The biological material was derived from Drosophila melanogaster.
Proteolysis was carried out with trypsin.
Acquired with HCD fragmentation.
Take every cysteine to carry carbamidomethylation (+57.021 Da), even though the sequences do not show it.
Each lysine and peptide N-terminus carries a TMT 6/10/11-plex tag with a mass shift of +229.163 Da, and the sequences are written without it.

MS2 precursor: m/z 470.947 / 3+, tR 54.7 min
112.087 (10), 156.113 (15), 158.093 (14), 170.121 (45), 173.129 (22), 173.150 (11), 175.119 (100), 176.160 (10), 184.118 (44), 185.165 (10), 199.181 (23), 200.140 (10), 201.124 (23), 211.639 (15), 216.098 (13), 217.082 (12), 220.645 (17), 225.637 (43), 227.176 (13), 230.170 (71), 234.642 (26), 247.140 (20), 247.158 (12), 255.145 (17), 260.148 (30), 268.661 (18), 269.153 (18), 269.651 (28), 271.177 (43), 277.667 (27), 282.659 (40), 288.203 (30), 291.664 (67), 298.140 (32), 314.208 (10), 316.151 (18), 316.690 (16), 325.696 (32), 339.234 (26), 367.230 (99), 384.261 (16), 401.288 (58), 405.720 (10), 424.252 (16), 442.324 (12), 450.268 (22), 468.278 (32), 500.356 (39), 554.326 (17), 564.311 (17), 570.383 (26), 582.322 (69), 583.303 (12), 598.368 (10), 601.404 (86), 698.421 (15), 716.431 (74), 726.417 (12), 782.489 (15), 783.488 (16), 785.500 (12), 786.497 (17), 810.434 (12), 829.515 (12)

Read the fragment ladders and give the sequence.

Since the precursor at m/z 470.947 has charge 3+, its neutral mass is 1409.819 Da.

From a start of water plus a proton (19.018), the y ions read from the C-terminal end:
y1 175.119: +156.101 = R
y2 288.203: +113.084 = L/I
y3 401.288: +113.085 = L/I
y4 500.356: +99.068 = V
y5 601.404: +101.048 = T
y6 716.431: +115.027 = D
y7 829.515: +113.084 = L/I
The last y ion falls 581.31 short of MH+, which corresponds to unidentified residues

b ladder, read from the N-terminal end, beginning with a proton (1.007):
b1 367.230: +366.223 = H with the terminal +229.16
b2 468.278: +101.048 = T
b3 582.322: +114.044 = N
b5 810.434: +228.112 = possibly D + L/I, or E + V, or M + P

For the matched peptide, HTNIDTVIIR, the calculated mass is 1409.819 Da. Telling L from I takes more than these masses.

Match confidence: 99%
Fragment assignments:
175.119 → y1 +R
288.203 → y2 +I
401.288 → y3 +I
500.356 → y4 +V
601.404 → y5 +T
716.431 → y6 +D
829.515 → y7 +I
367.230 → b1 +H
184.118 → b1 2+
468.278 → b2 +T
234.642 → b2 2+
582.322 → b3 +N
291.664 → b3 2+
810.434 → b5 +ID
405.720 → b5 2+
158.093 → y1-NH3
271.177 → y2-NH3
384.261 → y3-NH3
698.421 → y6-H2O
450.268 → b2-H2O
225.637 → b2-H2O 2+
564.311 → b3-H2O
282.659 → b3-H2O 2+
339.234 → a1
554.326 → a3
173.129 → int TV-CO
199.181 → int II-CO
201.124 → int TV
216.098 → int TN
217.082 → int DT
227.176 → int II
298.140 → int DTV-H2O
314.208 → int TVI
316.151 → int DTV
112.087 → immonium R-NH3
230.170 → tag ion